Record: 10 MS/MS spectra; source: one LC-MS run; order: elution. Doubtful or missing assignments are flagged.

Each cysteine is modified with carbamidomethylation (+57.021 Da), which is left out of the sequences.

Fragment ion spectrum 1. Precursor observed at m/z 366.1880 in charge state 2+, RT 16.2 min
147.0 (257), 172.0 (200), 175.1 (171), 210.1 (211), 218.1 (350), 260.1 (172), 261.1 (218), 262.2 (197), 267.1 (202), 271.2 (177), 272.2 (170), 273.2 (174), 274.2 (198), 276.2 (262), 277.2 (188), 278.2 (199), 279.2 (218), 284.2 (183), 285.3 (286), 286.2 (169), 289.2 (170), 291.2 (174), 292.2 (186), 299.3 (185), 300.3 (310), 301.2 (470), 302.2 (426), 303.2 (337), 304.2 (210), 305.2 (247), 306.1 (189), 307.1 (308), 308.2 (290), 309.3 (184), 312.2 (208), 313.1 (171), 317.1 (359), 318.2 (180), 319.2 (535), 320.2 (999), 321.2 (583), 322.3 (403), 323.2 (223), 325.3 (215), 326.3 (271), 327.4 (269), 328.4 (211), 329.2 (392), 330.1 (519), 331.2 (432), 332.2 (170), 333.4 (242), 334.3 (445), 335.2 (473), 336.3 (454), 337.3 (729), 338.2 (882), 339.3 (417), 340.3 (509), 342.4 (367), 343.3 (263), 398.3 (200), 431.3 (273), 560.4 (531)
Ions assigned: 147.0: y1, 218.1: y2, 317.1: y3, 431.3: y4, 560.4: y5, 172.0: b2, 301.2: b3, 284.2: b3-17, 273.2: a3
Call: GNENVAK, 85%; else other, 15%
Modified residues: none; Residues the ladder does not order: G1-N2

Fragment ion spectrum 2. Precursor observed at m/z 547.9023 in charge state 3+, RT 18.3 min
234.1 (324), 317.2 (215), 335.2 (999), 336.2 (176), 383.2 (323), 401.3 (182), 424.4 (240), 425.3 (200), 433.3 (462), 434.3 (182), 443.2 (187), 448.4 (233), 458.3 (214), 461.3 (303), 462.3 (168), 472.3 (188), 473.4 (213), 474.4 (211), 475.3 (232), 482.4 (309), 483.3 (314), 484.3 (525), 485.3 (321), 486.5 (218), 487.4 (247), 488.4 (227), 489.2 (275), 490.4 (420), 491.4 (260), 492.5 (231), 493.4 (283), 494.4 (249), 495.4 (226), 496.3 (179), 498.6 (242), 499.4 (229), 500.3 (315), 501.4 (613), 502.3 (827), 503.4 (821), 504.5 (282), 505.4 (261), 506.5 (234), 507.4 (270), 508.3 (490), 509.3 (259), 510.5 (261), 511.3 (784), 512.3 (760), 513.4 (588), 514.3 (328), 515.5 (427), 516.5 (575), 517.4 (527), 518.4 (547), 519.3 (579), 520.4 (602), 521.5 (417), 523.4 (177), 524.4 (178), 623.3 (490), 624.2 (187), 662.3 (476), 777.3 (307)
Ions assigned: 508.3: y4, 623.3: y5, 433.3: y7(2+), 490.4: b4, 662.3: b6, 777.3: b7, 510.5: b9(2+), 472.3: b4-18, 624.2: y5 13C
Call: FRGEGDDNKDSNCK, 55%; else other, 45%

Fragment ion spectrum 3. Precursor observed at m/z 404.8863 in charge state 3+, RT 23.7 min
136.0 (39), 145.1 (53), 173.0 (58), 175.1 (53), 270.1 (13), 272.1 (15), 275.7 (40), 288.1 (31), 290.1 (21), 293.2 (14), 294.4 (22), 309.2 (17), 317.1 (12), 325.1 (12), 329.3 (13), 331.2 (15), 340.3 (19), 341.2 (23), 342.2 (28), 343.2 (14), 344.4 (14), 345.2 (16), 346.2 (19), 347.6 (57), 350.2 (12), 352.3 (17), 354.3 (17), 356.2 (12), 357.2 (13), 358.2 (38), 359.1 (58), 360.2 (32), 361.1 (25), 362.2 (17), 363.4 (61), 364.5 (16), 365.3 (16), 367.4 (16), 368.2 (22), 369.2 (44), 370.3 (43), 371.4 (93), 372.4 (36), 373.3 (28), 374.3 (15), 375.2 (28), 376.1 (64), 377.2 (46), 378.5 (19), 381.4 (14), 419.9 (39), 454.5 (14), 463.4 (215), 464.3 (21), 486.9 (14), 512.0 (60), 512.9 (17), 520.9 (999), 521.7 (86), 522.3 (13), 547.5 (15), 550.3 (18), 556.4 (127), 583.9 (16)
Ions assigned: 175.1: y1, 363.4: y6(2+), 419.9: y7(2+), 463.4: y8(2+), 520.9: y9(2+), 556.4: y10(2+), 371.4: y10(3+), 173.0: b2, 288.1: b3, 375.2: b4, 145.1: a2
Call: TADSLHGSLRR, 99%
Modified residues: none; Protein's organism: Trypanosoma cruzi; Residues the ladder does not order: H6-R10

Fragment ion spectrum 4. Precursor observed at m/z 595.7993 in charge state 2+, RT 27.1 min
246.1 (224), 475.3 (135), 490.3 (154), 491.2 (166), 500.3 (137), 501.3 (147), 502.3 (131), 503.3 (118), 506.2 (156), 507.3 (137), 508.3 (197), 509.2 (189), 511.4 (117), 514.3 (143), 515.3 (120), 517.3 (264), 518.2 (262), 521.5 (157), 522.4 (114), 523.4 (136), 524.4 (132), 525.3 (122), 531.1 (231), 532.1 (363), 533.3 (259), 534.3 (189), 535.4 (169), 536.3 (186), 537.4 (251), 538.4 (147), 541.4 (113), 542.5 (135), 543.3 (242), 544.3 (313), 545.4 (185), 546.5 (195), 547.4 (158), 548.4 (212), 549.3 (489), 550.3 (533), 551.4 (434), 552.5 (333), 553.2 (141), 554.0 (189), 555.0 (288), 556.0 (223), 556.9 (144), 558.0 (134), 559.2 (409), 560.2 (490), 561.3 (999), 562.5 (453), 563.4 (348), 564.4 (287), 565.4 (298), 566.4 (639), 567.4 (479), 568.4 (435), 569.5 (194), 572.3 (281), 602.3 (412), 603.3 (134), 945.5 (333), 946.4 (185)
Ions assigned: 246.1: y2, 602.3: y5, 945.5: b8, 572.3: b5-17, 603.3: y5 13C, 946.4: b8 13C
Call: RGPYDVQEAR, 50%; else other, 50%

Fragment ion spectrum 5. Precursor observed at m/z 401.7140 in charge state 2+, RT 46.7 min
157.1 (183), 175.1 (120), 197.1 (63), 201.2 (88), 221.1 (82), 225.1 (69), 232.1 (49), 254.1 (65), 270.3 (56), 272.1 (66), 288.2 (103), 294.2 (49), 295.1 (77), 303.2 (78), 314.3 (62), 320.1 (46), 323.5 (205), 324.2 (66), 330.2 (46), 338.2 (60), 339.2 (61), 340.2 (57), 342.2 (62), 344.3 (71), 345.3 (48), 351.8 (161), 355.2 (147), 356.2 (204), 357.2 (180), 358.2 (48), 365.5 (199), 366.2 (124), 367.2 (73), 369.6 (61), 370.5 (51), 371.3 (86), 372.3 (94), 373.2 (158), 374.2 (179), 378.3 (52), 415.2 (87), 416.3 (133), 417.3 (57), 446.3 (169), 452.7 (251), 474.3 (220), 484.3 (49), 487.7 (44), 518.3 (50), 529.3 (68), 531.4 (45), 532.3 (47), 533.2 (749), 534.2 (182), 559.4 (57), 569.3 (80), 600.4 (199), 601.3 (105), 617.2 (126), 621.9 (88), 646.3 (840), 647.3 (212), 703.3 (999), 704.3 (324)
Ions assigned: nothing assigned
Call: no confident match

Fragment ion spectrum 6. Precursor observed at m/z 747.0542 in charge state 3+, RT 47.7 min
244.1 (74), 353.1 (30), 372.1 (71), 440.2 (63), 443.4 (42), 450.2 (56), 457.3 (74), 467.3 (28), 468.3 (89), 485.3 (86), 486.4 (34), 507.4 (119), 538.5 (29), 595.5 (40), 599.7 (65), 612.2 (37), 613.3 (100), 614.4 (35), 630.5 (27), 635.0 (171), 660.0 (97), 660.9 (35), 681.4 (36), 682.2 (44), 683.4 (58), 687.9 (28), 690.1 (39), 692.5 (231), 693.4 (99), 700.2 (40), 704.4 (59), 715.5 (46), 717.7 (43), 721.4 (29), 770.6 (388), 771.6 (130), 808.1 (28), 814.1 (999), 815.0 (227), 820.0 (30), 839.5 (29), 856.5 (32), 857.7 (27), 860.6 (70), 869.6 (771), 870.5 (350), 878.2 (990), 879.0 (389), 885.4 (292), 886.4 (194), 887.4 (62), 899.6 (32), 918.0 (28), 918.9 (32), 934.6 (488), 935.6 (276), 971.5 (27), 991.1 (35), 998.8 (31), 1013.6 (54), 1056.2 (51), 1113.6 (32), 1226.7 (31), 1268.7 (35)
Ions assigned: nothing assigned
Call: no peptide assigned

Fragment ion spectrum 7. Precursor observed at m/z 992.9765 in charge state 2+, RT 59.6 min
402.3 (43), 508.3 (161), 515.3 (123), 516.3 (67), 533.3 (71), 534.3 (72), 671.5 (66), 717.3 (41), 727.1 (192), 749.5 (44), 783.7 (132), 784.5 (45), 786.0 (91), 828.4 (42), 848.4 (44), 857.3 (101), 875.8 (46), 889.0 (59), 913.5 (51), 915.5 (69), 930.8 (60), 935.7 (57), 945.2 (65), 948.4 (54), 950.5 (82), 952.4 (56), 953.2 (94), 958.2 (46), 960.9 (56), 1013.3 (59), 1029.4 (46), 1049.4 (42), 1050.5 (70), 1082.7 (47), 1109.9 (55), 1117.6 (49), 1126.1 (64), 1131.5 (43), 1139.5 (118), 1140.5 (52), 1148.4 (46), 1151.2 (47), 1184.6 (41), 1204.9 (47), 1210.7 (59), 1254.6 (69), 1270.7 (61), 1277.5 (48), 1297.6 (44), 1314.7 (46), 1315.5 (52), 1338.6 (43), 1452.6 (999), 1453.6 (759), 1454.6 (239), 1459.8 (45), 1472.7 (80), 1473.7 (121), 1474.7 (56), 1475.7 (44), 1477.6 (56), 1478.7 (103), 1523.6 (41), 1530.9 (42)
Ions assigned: 508.3: y4, 671.5: y5, 857.3: y6, 1139.5: y9, 1254.6: y10, 1452.6: y12, 727.1: y12(2+), 783.7: y13(2+), 533.3: b5, 1314.7: b12, 1477.6: b13, 1338.6: y11-17, 402.3: b4-18, 515.3: b5-18, 828.4: b8-18, 1297.6: b12-17, 1459.8: b13-18, 1140.5: y9 13C, 1453.6: y12 13C
Call: GNTFIPTDGPQWYPYTK, 99%
Modified residues: none; Protein's organism: Trypanosoma cruzi; Residues the ladder does not order: G1-F4, P6-T7, G9-Q11, P14-K17

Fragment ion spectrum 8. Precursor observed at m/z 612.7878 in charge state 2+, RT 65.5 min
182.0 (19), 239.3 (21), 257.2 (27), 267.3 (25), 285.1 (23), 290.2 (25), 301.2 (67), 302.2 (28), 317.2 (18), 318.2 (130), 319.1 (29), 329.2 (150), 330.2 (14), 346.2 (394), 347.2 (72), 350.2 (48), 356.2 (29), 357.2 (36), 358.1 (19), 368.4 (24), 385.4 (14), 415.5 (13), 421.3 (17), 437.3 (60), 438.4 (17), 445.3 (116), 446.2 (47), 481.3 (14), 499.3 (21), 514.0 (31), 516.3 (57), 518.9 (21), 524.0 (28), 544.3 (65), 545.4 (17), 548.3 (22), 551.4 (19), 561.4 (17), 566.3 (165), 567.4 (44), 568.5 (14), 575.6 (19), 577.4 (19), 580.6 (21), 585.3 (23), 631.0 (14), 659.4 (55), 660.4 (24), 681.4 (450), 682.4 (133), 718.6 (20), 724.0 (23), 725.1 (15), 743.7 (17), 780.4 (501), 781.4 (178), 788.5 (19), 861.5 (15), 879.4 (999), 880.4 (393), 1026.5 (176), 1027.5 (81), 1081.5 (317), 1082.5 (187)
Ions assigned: nothing assigned
Call: unidentified

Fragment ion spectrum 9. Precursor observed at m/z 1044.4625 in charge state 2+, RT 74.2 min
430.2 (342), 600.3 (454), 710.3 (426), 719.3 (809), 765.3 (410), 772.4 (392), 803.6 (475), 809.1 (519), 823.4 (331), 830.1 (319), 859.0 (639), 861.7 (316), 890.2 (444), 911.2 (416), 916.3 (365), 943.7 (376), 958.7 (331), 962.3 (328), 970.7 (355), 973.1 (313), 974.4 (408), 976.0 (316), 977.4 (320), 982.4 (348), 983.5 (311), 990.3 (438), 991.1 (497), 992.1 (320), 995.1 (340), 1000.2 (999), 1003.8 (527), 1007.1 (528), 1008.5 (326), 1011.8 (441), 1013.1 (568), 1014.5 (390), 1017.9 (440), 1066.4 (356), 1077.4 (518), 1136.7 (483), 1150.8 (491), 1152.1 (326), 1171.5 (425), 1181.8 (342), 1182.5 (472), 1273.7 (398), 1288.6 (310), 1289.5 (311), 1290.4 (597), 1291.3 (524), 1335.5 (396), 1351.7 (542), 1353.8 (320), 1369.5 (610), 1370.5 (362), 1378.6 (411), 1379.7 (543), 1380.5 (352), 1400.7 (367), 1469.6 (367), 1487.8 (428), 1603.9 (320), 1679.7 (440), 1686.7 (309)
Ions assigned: nothing assigned
Call: no confident match

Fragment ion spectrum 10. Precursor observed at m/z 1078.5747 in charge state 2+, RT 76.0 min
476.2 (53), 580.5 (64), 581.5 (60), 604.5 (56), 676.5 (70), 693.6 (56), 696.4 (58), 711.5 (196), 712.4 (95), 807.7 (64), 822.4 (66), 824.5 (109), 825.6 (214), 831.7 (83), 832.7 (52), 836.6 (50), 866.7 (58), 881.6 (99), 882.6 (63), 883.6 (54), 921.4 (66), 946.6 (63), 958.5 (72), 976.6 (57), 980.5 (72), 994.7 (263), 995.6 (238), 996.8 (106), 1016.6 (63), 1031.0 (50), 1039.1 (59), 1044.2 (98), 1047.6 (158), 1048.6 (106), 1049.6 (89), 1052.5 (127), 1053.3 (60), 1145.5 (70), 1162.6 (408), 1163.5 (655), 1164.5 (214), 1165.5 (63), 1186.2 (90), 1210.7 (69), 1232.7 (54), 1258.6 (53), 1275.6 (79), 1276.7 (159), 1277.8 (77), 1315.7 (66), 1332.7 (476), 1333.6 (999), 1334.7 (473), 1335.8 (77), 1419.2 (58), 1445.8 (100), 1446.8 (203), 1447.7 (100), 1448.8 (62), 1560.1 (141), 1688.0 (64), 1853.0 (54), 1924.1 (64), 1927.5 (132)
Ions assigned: 604.5: y6, 831.7: y8, 946.6: y9, 1047.6: y10, 1162.6: y11, 1275.6: y12, 1332.7: y13, 1445.8: y14, 711.5: b6, 824.5: b7, 881.6: b8, 994.7: b9, 1210.7: b11, 1145.5: y11-17, 1258.6: y12-17, 1315.7: y13-17, 580.5: b5-18, 976.6: b9-18, 712.4: b6 13C, 832.7: y8 13C, 882.6: b8 13C, 1048.6: y10 13C
Call: DQLLQLIGIDTDNIEVAASK, 75%; else DQLLQIIGIDTDNIEVAASK, 15%

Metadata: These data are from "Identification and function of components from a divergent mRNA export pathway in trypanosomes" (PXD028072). Sample species: Trypanosoma cruzi Dm28c. Experimental condition: strain: Dm28c; treatment: pull-down bait TcSub2. Proteins were digested with trypsin. The instrument was LTQ Orbitrap XL ETD. Fragment tolerance: 0.5 m/z.